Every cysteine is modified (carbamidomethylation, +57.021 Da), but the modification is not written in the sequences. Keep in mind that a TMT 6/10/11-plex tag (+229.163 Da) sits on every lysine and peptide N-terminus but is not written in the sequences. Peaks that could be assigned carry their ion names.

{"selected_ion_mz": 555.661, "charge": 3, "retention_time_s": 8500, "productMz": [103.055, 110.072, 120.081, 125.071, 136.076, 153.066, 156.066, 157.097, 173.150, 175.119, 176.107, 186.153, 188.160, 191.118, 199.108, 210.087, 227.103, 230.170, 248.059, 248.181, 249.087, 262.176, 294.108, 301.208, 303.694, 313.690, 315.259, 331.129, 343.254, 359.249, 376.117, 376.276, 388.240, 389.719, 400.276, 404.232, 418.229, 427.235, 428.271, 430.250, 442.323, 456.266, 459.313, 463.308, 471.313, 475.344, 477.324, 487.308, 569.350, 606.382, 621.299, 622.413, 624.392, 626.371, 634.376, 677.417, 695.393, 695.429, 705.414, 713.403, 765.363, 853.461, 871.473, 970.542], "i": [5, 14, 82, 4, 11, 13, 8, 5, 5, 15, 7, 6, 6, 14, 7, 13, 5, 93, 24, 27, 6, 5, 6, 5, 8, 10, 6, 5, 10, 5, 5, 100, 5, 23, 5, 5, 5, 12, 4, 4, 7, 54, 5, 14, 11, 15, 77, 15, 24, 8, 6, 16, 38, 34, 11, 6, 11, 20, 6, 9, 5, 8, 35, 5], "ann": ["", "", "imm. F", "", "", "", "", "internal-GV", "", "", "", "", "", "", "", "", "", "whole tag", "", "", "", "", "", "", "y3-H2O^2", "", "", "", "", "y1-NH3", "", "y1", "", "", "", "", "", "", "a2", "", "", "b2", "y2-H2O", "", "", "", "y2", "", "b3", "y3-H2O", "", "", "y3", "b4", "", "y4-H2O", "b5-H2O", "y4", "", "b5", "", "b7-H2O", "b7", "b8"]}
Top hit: PEIGSTGVAFTK
Match confidence: near certain
PTMs: only the fixed ones
Chemical formula: C70[13C]8H127N15[15N]2O22
Explained intensity: 61%
Cleavages seen: 9 of 11
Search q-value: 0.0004
From protein: Uncharacterized protein (EMIHUDRAFT_114164, R1D0V2)
Measured neutral mass: 1663.961 Da
Residues the ladder does not order: P1-E2, T6-G7

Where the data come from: The sample originates from Emiliania huxleyi. The protease here was trypsin. Mass spectrometer: Q Exactive HF. Fragmentation method: HCD.